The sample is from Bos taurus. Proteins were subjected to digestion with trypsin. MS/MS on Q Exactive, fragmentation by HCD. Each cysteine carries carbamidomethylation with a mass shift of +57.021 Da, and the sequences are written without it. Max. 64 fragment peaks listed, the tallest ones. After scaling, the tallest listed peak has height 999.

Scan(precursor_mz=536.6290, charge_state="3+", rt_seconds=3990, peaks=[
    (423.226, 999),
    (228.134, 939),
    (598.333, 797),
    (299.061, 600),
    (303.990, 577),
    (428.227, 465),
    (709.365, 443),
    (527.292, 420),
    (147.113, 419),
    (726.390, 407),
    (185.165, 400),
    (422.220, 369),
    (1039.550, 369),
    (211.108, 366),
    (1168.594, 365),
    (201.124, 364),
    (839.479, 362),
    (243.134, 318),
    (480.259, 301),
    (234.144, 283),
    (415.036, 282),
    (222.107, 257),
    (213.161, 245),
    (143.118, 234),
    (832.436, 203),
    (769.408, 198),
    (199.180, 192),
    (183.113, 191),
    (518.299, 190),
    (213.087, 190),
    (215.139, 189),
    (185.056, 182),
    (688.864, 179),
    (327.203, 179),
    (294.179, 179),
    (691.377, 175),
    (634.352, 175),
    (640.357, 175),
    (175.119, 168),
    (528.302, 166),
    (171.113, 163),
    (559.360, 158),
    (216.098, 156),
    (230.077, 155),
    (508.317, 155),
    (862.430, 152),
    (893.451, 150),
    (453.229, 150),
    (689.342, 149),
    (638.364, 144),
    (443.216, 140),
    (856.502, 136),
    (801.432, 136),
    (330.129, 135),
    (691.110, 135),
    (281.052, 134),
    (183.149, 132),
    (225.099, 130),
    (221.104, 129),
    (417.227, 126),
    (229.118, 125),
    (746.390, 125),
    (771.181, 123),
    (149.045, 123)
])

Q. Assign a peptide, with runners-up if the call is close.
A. VQVLEAELQAVGHSK (0.99)

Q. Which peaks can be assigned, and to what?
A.
- y1, 147.113
- y2, 234.144
- y4, 428.227
- y5, 527.292
- y6, 598.333
- y7, 726.390
- y8, 839.479
- y10, 1039.550
- y11, 1168.594
- b2, 228.134
- b3, 327.203
- b7, 769.408
- y7-NH3, 709.365
- y14-NH3++, 746.390
- b2-NH3, 211.108
- internal-EAE, 330.129
- internal-LEAE, 443.216

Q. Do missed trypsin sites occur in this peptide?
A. None were missed.

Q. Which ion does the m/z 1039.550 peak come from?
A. m/z 1039.550 = y10; the last 10 residues (AELQAVGHSK), charge 1+.

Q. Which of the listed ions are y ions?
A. y1, y2, y4, y5, y6, y7, y8, y10 and y11.